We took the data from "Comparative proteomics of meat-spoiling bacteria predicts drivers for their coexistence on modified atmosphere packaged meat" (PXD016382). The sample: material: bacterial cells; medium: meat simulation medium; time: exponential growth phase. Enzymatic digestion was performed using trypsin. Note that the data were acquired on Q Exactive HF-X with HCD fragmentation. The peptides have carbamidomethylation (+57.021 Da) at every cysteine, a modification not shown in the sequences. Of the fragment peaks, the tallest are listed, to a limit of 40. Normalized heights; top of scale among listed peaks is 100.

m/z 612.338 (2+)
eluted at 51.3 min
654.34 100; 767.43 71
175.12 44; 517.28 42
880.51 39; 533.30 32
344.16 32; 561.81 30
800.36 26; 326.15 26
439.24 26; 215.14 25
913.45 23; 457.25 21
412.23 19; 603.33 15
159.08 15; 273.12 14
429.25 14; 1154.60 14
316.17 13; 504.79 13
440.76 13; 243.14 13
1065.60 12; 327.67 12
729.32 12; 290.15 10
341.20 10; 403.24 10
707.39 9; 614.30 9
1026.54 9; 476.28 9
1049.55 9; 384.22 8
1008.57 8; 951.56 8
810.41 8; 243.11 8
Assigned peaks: y1 at 175.12, y2 at 290.15, y3 at 403.24, y4 at 517.28, y5 at 654.34, y6 at 767.43, y6²⁺ at 384.22, y7 at 880.51, y7²⁺ at 440.76, y8 at 951.56, y8²⁺ at 476.28, y9 at 1008.57, y9²⁺ at 504.79, y10 at 1065.60, y10²⁺ at 533.30, y11²⁺ at 561.81, b2 at 159.08, b4 at 273.12, b5 at 344.16, b6 at 457.25, b8 at 707.39, b11 at 1049.55, b5-H2O at 326.15, b6-H2O at 439.24, a5 at 316.17, a6 at 429.25, precursor-H2O²⁺ at 603.33, int(GGGA) at 243.11
Best candidate: TGGGALLHNIDR
P(correct): 99%
Formula: C51H86N18O17 | Matched intensity: 78% | Backbone bonds with an ion: 11 of 11 | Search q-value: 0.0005 | Protein match: Cell shape-determining protein MreB (mreB, A0A1D2KDI7) | Residues: 286-297 | Species: Brochothrix thermosphacta | Cleavage: one end was not made by the enzyme | Stretches of unproven order: none